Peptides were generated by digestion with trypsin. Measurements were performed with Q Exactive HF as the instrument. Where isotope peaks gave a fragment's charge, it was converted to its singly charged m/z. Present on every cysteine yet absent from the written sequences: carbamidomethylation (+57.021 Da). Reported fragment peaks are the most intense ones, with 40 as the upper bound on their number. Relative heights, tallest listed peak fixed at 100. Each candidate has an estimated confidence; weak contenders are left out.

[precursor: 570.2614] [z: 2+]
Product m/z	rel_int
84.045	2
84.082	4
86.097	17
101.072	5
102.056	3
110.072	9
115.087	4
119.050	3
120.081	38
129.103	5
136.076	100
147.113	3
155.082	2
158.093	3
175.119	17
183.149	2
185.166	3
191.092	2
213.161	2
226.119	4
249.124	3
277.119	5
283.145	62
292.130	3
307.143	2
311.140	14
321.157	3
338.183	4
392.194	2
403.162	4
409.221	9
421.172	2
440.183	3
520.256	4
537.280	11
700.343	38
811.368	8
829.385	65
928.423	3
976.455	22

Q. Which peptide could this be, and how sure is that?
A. YFEYQAYR [almost certain]

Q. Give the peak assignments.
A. 175.12: y1, 338.18: y2, 409.22: y3, 537.28: y4, 700.34: y5, 829.39: y6, 976.46: y7, 311.14: b2, 440.18: b3, 158.09: y1-NH3, 321.16: y2-NH3, 392.19: y3-NH3, 520.26: y4-NH3, 811.37: y6-H2O, 283.15: a2, 249.12: int(FE-CO), 277.12: int(FE), 292.13: int(YQ), 403.16: int(EYQ-H2O), 421.17: int(EYQ), 84.05: immonium E-H2O, 101.07: immonium Q, 102.06: immonium E, 120.08: immonium F, 136.08: immonium Y

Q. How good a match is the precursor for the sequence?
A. We calculate m/z 570.2615, so the error is -0.1 ppm.